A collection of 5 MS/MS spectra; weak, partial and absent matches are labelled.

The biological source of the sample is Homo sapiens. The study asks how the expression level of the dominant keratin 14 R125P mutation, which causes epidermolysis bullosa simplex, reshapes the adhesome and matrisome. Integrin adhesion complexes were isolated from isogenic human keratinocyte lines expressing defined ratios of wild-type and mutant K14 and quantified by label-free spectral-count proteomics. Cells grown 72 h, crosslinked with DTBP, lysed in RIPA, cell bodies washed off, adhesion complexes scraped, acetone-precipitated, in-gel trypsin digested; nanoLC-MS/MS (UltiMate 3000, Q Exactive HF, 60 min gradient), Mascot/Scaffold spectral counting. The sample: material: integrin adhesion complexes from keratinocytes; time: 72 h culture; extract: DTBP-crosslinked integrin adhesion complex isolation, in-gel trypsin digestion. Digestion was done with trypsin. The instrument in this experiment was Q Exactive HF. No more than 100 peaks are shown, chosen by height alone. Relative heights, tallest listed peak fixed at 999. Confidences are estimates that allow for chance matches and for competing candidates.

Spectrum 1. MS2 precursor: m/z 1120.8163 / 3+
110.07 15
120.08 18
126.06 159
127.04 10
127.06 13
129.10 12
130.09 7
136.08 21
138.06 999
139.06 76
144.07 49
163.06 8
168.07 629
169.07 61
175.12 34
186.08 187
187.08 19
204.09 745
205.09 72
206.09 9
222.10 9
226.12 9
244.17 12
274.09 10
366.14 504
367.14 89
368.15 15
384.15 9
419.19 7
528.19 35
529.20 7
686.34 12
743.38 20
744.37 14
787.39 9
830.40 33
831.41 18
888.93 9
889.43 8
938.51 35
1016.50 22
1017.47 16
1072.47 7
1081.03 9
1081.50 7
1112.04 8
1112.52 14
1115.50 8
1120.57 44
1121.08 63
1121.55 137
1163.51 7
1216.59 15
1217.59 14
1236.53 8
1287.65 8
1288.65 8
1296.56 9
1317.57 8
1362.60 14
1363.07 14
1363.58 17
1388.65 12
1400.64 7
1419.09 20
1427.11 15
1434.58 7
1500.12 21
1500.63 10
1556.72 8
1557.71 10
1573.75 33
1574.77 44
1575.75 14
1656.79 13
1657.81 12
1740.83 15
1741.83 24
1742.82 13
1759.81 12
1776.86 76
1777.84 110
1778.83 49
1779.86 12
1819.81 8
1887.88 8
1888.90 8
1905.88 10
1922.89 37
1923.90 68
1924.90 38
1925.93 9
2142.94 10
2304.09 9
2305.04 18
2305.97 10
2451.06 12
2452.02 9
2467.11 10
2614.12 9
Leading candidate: NATASLWSGPGLEDR carrying about 1785 Da of N-glycan of unsettled composition, taking the precursor as the M+2 isotope peak
How sure: fairly confident
Explained peaks: y1+ (175.12), y6+ (686.34), y7+ (743.38), y8+ (830.40), y9+ (1016.50), y11+ (1216.59), b7+ (744.37), y10-NH3+ (1112.52), HexNAc fragment oxonium (138.06), HexNAc fragment oxonium (144.07), HexNAc-2H2O oxonium (168.07), HexNAc-H2O oxonium (186.08), HexNAc oxonium (204.09), HexHexNAc oxonium (366.14), Hex2HexNAc oxonium (528.19), Y0+ (1573.75), Y1+ (1776.86), HexNAc fragment oxonium M+1 (139.06), HexNAc-2H2O oxonium M+1 (169.07), HexNAc-H2O oxonium M+1 (187.08), HexNAc oxonium M+1 (205.09), HexNAc oxonium M+2 (206.09), HexHexNAc oxonium M+1 (367.14), HexHexNAc oxonium M+2 (368.15), Hex2HexNAc oxonium M+1 (529.20), y8+ M+1 (831.41), y11+ M+1 (1217.59), Y0+ M+1 (1574.77)

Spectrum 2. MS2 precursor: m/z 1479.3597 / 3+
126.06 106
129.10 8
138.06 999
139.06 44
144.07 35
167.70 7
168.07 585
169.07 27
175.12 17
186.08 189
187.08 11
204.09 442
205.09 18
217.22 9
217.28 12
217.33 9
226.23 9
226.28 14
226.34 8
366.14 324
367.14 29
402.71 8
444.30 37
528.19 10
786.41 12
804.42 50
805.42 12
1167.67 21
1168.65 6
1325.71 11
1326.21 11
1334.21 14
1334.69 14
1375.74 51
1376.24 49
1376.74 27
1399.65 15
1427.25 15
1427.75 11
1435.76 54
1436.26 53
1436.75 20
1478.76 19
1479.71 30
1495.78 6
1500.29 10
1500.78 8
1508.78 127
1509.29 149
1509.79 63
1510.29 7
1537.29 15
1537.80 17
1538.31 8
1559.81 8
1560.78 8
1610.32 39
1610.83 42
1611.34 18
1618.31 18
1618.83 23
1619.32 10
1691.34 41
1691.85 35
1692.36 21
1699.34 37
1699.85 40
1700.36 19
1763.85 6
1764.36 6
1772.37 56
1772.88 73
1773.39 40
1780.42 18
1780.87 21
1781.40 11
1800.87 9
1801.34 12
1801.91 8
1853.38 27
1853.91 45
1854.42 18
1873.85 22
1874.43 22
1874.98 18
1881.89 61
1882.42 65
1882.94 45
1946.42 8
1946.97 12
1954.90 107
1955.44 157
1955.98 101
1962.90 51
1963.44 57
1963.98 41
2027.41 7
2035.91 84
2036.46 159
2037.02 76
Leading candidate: unidentified

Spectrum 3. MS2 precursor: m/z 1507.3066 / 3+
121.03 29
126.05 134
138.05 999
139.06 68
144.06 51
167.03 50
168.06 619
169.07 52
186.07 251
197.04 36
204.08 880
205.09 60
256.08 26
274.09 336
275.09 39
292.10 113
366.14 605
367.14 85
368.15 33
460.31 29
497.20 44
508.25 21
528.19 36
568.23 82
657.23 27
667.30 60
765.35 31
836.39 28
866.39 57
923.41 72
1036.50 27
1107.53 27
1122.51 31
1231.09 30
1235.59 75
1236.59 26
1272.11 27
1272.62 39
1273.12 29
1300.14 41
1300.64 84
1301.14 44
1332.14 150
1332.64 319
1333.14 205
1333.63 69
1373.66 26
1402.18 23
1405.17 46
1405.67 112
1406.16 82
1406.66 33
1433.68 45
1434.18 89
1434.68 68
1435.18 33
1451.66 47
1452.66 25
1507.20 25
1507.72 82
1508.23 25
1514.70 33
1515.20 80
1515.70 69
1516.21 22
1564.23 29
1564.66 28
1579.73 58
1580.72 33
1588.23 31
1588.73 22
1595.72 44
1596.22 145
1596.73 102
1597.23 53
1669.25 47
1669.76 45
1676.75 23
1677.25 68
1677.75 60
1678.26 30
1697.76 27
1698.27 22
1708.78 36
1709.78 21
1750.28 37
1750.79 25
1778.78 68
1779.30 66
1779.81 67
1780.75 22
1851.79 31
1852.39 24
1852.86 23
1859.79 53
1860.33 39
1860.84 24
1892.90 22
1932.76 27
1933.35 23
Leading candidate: SRAQEALSM(ox)GNATFYEVESILK plus an N-glycan near 2060 Da; its composition is open
How sure: fairly confident
Explained peaks: y4+ (460.31), b13++ (667.30), b16-CH4SO+ (1708.78), HexNAc fragment oxonium (138.05), HexNAc fragment oxonium (144.06), HexNAc-2H2O oxonium (168.06), HexNAc-H2O oxonium (186.07), HexNAc oxonium (204.08), NeuAc-H2O oxonium (274.09), NeuAc oxonium (292.10), HexHexNAc oxonium (366.14), Hex2HexNAc oxonium (528.19), HexHexNAcNeuAc oxonium (657.23), Y1++ (1332.14), Y1+Fuc++ (1405.17), Y2++ (1433.68), Y3++ (1514.70), Y4++ (1595.72), Y5++ (1676.75), HexNAc fragment oxonium M+1 (139.06), HexNAc-2H2O oxonium M+1 (169.07), HexNAc oxonium M+1 (205.09), NeuAc-H2O oxonium M+1 (275.09), HexHexNAc oxonium M+1 (367.14), Y1++ M+1 (1332.64), Y1++ M+2 (1333.14), Y1++ M+3 (1333.63), Y1+Fuc++ M+1 (1405.67), Y1+Fuc++ M+2 (1406.16), Y1+Fuc++ M+3 (1406.66), Y2++ M+1 (1434.18), Y2++ M+2 (1434.68), Y2++ M+3 (1435.18), Y3++ M+1 (1515.20), Y3++ M+2 (1515.70), Y3++ M+3 (1516.21), Y4++ M+1 (1596.22), Y4++ M+2 (1596.73), Y4++ M+3 (1597.23), Y5++ M+1 (1677.25), Y5++ M+2 (1677.75), Y5++ M+3 (1678.26), b16-CH4SO+ M+1 (1709.78)

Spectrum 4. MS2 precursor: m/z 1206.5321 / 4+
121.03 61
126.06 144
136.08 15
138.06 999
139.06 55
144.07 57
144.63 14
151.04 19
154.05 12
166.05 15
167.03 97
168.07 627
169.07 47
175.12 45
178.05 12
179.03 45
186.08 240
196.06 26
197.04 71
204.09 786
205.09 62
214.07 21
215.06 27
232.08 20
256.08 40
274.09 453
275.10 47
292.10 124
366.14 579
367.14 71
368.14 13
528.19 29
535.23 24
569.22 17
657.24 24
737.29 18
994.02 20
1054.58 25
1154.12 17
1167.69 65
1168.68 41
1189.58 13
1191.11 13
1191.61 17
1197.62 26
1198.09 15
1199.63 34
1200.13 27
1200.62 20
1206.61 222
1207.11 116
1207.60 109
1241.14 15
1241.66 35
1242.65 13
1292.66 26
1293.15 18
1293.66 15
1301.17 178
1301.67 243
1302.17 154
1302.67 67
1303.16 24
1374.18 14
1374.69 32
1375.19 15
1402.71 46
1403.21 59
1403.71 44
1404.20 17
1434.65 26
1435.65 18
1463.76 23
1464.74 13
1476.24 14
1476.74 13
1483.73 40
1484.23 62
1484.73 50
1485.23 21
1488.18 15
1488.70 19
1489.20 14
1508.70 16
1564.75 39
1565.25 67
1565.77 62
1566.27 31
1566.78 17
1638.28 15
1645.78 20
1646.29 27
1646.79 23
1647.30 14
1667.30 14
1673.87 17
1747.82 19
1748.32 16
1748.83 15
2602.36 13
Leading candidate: KIESINQQLLPLGN(HexNAc5Hex6Fuc1NeuAc1)ISDNMDR
How sure: fairly confident
Modifications: an N-glycan of composition HexNAc5Hex6Fuc1NeuAc1 on N14 | Calculated monoisotopic mass: 4822.0993 Da | Backbone bonds with an ion: 5 of 20 | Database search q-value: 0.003
Explained peaks: y1+ (175.12), y4+ (535.23), y6+ (737.29), b9+ (1054.58), b10+ (1167.69), HexNAc fragment oxonium (138.06), HexNAc fragment oxonium (144.07), HexNAc-2H2O oxonium (168.07), HexNAc-H2O oxonium (186.08), HexNAc oxonium (204.09), NeuAc-H2O oxonium (274.09), NeuAc oxonium (292.10), HexHexNAc oxonium (366.14), Hex2HexNAc oxonium (528.19), HexHexNAcNeuAc oxonium (657.24), Y0++ (1199.63), Y1++ (1301.17), Y1+Fuc++ (1374.18), Y2++ (1402.71), Y3++ (1483.73), Y4++ (1564.75), Y5++ (1645.78), HexNAc fragment oxonium M+1 (139.06), HexNAc-2H2O oxonium M+1 (169.07), HexNAc oxonium M+1 (205.09), NeuAc-H2O oxonium M+1 (275.10), HexHexNAc oxonium M+1 (367.14), HexHexNAc oxonium M+2 (368.14), b10+ M+1 (1168.68), Y0++ M+1 (1200.13), Y1++ M+1 (1301.67), Y1++ M+2 (1302.17), Y1++ M+3 (1302.67), Y1+Fuc++ M+1 (1374.69), Y1+Fuc++ M+2 (1375.19), Y2++ M+1 (1403.21), Y2++ M+2 (1403.71), Y2++ M+3 (1404.20), Y3++ M+1 (1484.23), Y3++ M+2 (1484.73), Y3++ M+3 (1485.23), Y4++ M+1 (1565.25), Y4++ M+2 (1565.77), Y4++ M+3 (1566.27), Y5++ M+1 (1646.29), Y5++ M+2 (1646.79), Y5++ M+3 (1647.30)

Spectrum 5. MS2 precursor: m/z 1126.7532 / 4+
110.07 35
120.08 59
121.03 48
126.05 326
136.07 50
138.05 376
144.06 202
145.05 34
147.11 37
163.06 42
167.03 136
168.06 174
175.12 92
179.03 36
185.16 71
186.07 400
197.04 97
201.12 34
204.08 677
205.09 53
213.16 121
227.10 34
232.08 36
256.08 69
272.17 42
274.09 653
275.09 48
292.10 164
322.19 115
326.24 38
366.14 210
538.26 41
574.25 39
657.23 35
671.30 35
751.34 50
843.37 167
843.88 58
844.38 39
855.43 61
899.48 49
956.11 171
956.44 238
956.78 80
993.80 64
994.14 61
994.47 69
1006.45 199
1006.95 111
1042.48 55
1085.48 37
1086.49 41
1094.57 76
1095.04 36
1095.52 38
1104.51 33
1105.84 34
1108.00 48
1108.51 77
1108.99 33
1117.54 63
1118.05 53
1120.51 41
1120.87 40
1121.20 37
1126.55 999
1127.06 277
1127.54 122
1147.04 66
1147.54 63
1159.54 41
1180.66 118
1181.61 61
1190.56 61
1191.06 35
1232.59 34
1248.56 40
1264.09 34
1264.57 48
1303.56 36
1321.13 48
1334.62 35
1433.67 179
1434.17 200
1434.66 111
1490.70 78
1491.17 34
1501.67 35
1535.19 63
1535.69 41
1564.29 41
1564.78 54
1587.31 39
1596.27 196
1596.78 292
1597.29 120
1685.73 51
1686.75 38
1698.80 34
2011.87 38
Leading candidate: LVLPELM(ox)SPLAPASAPSPTSGPGGASHDTDFR plus O-linked sugar of composition HexNAc2Hex2NeuAc2 (+1312.455 Da), site not determined
How sure: fairly confident
Explained peaks: y1+ (175.12), y2+ (322.19), y4+ (538.26), y13+ (1303.56), y15+ (1501.67), y15++ (751.34), y17+ (1685.73), y17++ (843.37), y21++ (1006.45), y21+++ (671.30), y24++ (1147.04), y25++ (1190.56), y26++ (1264.09), y29++ (1433.67), y29+++ (956.11), y30+++ (993.80), b2+ (213.16), b3+ (326.24), b8+ (899.48), b11+ (1180.66), a2+ (185.16), HexNAc fragment oxonium (138.05), HexNAc fragment oxonium (144.06), HexNAc-2H2O oxonium (168.06), HexNAc-H2O oxonium (186.07), HexNAc oxonium (204.08), NeuAc-H2O oxonium (274.09), NeuAc oxonium (292.10), HexHexNAc oxonium (366.14), HexHexNAcNeuAc oxonium (657.23), Y0++ (1596.27), int. PE (227.10), int. PELM(ox)S (574.25), imm(H) (110.07), imm(F) (120.08), HexNAc oxonium M+1 (205.09), NeuAc-H2O oxonium M+1 (275.09), y17++ M+1 (843.88), y17++ M+2 (844.38), y29+++ M+1 (956.44), y29+++ M+2 (956.78), y30+++ M+1 (994.14), y30+++ M+2 (994.47), y21++ M+1 (1006.95), y24++ M+1 (1147.54), y25++ M+1 (1191.06), y29++ M+1 (1434.17), y29++ M+2 (1434.66), Y0++ M+1 (1596.78), Y0++ M+2 (1597.29)